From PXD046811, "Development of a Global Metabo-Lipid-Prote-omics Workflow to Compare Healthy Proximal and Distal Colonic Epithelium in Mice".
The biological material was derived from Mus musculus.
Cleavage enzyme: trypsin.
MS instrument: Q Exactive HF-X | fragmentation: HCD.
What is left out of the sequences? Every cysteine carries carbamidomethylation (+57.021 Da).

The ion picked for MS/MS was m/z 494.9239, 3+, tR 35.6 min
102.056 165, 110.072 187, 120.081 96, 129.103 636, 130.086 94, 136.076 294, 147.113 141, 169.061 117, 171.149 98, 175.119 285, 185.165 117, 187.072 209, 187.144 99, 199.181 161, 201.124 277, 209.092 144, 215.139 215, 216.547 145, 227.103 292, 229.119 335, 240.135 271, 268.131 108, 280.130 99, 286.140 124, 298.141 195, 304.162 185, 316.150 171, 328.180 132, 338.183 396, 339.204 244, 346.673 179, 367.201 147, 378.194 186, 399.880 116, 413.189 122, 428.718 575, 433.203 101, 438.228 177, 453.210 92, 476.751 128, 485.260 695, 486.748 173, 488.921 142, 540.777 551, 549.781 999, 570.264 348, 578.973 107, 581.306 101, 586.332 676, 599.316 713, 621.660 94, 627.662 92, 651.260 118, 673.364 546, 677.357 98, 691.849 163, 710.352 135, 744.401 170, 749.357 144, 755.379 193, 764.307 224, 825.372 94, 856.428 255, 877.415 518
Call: EGVVEITGKHEER 99%
PTMs: none
Formula: C62H103N19O23
Share of listed intensity explained: 50%
Cleavages seen: 11 of 12
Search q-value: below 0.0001
From protein: Heat shock protein beta-1 (Hspb1, P14602)
Protein positions: 119-131
Species: Mus musculus
Assignments:
  549.781 y9++
  599.316 y10++
  485.260 y8++
  428.718 y7++
  540.777 y9-H2O++
  570.264 y4
  229.119 internal-VE
  175.119 y1
  201.124 internal-VE-CO
  856.428 y7
  215.139 internal-IT
  187.072 b2
  755.379 y6
  110.072 Imm-H
  378.194 y6++
  304.162 y2
  102.056 a1
  367.201 b4-H2O
  488.921 parent-H2O+++
  476.751 y8-NH3++
  286.140 b3
  169.061 b2-H2O
  399.880 y10+++
  268.131 b3-H2O
  433.203 y3
  187.144 internal-IT-CO
  677.357 y12++